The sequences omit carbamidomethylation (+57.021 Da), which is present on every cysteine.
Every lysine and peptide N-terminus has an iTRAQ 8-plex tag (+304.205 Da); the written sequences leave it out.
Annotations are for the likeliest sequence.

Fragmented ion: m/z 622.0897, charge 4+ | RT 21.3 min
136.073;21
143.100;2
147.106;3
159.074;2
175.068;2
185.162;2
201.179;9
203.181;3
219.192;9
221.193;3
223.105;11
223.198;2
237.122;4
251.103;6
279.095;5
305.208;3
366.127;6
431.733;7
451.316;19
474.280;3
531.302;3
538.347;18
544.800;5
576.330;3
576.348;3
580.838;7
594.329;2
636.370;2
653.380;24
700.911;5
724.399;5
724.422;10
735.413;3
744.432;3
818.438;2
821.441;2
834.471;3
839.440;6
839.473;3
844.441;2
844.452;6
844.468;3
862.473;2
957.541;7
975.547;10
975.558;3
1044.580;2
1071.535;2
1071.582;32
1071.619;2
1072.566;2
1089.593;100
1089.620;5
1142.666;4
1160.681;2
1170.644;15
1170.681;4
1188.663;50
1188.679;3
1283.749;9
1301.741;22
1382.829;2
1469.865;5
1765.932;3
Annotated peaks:
* 451.316 = y1 +K
* 538.347 = y2 +S
* 821.441 = y5 +DAN(-nh3)
* 576.348 = b2 +RD
* 862.473 = b5 +GQT
* 431.733 = b5++
* 975.547 = b6 +L
* 1089.593 = b7 +N
* 1188.663 = b8 +V
* 1301.741 = b9 +L
* 700.911 = b10++ +V
* 844.452 = b5-H2O
* 957.541 = b6-H2O
* 1071.582 = b7-H2O
* 1072.566 = b7-NH3
* 1170.644 = b8-H2O
* 1283.749 = b9-H2O
* 834.471 = a5
* 251.103 = internal-YD-CO
* 279.095 = internal-YD
Call: RDGQTLNVLVTYDAN(-nh3)SK (fair, 70%)

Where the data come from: Species: Arachis hypogaea. Experimental condition: run type: fraction series; material: shell; extract: high-pH reversed-phase peptide fraction; itraq channels: mixed treatment conditions. The peptides come from proteins digested with trypsin. The mass spectrometer used for acquisition was TripleTOF 5600.